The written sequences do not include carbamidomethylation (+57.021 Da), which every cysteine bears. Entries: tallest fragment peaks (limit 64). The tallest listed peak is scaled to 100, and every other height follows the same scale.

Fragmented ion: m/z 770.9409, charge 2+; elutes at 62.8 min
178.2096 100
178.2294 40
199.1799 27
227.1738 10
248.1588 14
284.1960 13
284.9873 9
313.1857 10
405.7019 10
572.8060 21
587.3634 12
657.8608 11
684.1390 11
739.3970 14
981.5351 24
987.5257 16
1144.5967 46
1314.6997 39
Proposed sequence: LIGIYK[+114.0429]TYNITK (confidence 99%)
Modified residues: a diglycine remnant of ubiquitin on K6
Elemental formula: C72H117N17O20
Theoretical neutral mass: 1539.8661 Da
Precursor mass error: +0.8 ppm
Intensity explained: 51%
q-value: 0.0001
Protein's organism: Homo sapiens
Residues the ladder does not order: T7-I10, T11-K12
Peak labels: 248.1588 y2 | 739.3970 y6 | 981.5351 y7 | 1144.5967 y8 | 572.8060 y8²⁺ | 1314.6997 y10 | 657.8608 y10²⁺ | 227.1738 b2 | 284.1960 b3 | 199.1799 a2

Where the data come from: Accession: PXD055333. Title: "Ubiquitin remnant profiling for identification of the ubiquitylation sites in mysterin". Taxonomy: Homo sapiens. Sample conditions: strain: HEK293T; material: cells; extract: K-ε-GG ubiquitin remnant peptide enrichment. Protease for the digest: trypsin. Instrument = Orbitrap Fusion Lumos; fragmentation = HCD.